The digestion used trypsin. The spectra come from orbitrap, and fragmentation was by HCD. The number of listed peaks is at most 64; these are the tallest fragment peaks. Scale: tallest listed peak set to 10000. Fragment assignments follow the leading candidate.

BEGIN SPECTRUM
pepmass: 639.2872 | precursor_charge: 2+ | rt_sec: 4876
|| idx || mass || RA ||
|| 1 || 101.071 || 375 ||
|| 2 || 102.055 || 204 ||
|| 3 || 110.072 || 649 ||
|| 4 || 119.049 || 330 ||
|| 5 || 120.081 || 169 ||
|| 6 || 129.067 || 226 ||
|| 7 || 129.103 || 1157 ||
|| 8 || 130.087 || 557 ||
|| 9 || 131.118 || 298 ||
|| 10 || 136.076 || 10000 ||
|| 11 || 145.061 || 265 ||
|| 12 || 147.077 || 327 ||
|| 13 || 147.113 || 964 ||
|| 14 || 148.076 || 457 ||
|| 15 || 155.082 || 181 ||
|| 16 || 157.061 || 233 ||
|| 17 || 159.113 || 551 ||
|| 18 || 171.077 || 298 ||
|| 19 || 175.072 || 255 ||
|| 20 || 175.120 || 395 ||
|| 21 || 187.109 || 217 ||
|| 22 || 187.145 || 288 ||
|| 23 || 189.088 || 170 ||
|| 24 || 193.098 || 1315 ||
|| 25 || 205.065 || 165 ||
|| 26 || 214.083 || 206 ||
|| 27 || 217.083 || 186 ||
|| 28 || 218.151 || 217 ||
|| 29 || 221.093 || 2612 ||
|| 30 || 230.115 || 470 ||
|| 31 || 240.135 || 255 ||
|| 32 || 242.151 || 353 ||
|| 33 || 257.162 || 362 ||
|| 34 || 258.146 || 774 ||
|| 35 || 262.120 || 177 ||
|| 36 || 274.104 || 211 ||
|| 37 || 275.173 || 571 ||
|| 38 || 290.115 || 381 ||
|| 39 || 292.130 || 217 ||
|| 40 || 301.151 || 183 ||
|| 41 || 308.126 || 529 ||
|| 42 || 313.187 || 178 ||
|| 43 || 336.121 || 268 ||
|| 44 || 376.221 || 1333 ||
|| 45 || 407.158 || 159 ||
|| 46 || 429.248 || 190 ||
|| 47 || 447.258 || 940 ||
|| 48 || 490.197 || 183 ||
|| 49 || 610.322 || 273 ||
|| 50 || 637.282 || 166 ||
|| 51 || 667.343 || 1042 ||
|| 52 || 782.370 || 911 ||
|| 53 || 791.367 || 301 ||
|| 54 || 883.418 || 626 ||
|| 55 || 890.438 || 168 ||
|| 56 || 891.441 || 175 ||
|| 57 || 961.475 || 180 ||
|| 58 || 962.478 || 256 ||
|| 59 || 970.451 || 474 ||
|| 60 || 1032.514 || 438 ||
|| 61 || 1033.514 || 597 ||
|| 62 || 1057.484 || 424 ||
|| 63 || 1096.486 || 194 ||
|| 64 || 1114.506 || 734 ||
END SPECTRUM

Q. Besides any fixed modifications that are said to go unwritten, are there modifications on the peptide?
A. Modifications to report: none.

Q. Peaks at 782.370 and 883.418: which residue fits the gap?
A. The separation is 101.048, consistent with threonine (T) at residue mass 101.048.

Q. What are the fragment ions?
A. 147.11 (y1 +K), 275.17 (y2 +Q), 376.22 (y3 +T), 447.26 (y4 +A), 610.32 (y5 +Y), 667.34 (y6 +G), 782.37 (y7 +D), 883.42 (y8 +T), 970.45 (y9 +S), 1057.48 (y10 +S), 1114.51 (y11 +G), 221.09 (b2 +YG), 308.13 (b3 +S), 129.10 (y1-H2O), 130.09 (y1-NH3), 257.16 (y2-H2O), 258.15 (y2-NH3), 429.25 (y4-H2O), 1096.49 (y11-H2O), 290.12 (b3-H2O), 193.10 (a2), 145.06 (internal-GS), 147.08 (internal-SS-CO), 157.06 (internal-SS-H2O), 171.08 (internal-ST-H2O), 175.07 (internal-SS), 189.09 (internal-ST), 217.08 (internal-TD), 230.12 (internal-TQ), 274.10 (internal-TDG), 292.13 (internal-GYA), 301.15 (internal-ATQ), 336.12 (internal-DGY), 407.16 (internal-DGYA), 101.07 (Q immonium), 136.08 (Y immonium)

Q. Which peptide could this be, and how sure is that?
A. YGSSTDGYATQK
Match confidence: secure

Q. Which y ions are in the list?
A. y1, y2, y3, y4, y5, y6, y7, y8, y9, y10 and y11.

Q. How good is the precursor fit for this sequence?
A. +2.1 ppm, based on a calculated m/z of 639.2859.

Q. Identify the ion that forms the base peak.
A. The ion at m/z 136.076 is Y immonium, corresponding to the immonium ion of tyrosine.

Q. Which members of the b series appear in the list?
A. b2 and b3.